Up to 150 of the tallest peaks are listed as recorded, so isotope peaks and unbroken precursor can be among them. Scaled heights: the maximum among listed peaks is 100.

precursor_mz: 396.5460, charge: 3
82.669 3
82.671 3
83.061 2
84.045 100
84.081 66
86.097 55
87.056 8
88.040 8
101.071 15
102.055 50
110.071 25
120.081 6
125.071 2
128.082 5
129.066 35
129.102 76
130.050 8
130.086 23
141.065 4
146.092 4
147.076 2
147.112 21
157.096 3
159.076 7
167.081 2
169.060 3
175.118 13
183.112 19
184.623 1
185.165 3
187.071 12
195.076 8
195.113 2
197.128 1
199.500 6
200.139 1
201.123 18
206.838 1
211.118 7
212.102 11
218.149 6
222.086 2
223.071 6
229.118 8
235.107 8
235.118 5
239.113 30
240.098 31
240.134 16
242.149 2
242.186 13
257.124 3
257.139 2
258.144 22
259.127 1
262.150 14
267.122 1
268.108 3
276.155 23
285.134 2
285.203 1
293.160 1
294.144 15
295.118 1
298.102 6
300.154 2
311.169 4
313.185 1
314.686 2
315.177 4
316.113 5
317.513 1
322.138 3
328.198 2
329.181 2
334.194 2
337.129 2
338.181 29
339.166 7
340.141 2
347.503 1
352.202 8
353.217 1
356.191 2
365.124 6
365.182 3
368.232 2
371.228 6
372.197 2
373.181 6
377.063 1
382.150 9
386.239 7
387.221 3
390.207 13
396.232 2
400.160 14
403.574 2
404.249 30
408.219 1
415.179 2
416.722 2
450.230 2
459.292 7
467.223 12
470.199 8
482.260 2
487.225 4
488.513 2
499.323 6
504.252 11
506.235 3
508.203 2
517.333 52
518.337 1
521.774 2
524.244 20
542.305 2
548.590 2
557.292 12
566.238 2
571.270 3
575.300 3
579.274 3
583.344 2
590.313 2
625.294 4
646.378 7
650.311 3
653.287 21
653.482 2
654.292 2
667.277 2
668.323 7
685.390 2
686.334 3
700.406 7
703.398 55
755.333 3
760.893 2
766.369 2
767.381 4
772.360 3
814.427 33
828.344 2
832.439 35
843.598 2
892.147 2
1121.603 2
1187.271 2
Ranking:
#1 QQVEGELKEK [99%]
PTMs: none | Chemical formula: C50H86N14O19 | Precursor error: -2.7 ppm | Bond coverage: 8 of 9 | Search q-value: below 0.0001 | Observed mass: 1186.616 Da | Stretches of unproven order: none
Explained peaks:
84.045,imm E-H2O
84.081,imm K-NH3
86.097,imm L/I
101.071,a1
102.055,imm E
129.102,y1-H2O
130.086,y1-NH3
147.112,y1
159.076,int. EG-CO
169.060,int. EG-H2O
187.071,int. EG
201.123,int. VE-CO
229.118,int. VE
239.113,b2-H2O
240.098,b2-NH3
242.186,int. LK
257.124,b2
258.144,y2-H2O
259.127,y2-NH3
276.155,y2
298.102,int. EGE-H2O
300.154,int. GEL
314.686,y5-H2O^2
315.177,y5-NH3^2
316.113,int. EGE
328.198,a3
338.181,b3-H2O
339.166,b3-NH3
352.202,y6^2
353.217,int. ELK-H2O
356.191,b3
371.228,int. ELK
386.239,y3-H2O
387.221,y3-NH3
404.249,y3
415.179,int. VEGE
416.722,y7^2
467.223,b4-H2O
499.323,y4-H2O
517.333,y4
518.337,y4 iso1
521.774,y9-NH3^2
524.244,b5-H2O
646.378,y5
653.287,b6-H2O
654.292,b6-H2O iso1
685.390,y6-H2O
703.398,y6
766.369,b7-H2O
814.427,y7-H2O
832.439,y7

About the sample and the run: Species: Schistosoma mansoni. Recorded for this sample: material: esophageal fragment of adult worm; time: adult, 45 days after mouse infection. Proteins were proteolysed with trypsin. Measured on Q Exactive HF.